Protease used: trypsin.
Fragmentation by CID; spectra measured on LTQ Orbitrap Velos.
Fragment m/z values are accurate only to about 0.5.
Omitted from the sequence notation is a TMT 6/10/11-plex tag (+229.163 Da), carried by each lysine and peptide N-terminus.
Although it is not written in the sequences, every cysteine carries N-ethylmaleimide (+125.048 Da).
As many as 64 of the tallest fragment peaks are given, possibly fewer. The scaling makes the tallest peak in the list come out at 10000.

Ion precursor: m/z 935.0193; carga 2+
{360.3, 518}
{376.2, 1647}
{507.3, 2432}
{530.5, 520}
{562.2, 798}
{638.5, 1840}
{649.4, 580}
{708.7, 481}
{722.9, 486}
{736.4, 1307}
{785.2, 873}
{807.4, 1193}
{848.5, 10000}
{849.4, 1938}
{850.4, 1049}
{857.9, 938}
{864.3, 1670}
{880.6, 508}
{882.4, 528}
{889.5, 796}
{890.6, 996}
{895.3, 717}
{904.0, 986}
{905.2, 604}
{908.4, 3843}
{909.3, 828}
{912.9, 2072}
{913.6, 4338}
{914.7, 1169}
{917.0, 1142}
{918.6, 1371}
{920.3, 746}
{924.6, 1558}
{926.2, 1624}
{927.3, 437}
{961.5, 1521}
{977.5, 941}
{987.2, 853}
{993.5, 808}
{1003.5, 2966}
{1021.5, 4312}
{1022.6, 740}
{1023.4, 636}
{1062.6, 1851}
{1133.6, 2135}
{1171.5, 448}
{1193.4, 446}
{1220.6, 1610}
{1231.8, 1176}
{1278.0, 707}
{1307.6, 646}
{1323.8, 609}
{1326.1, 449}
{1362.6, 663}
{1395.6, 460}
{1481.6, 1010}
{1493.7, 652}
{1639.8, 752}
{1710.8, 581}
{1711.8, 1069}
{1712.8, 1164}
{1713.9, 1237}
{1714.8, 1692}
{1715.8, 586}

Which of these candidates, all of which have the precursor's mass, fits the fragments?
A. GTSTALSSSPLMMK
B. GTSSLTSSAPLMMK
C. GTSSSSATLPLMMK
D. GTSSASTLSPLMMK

Answer: C
The matched b and y ions number 10 for A, 11 for B, 19 for C and 11 for D.

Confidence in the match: confident
Peak annotations: 360.3 a2, 376.2 y1, 507.3 y2, 562.2 b4, 638.5 y3, 649.4 b5, 736.4 b6, 807.4 b7, 848.5 y5, 849.4 y5 iso1, 908.4 b8, 909.3 b8 iso1, 926.2 precursor-H2O++, 961.5 y6, 993.5 a9, 1003.5 b9-H2O, 1021.5 b9, 1022.6 b9 iso1, 1062.6 y7, 1133.6 y8, 1220.6 y9, 1231.8 b11, 1307.6 y10, 1362.6 b12, 1493.7 b13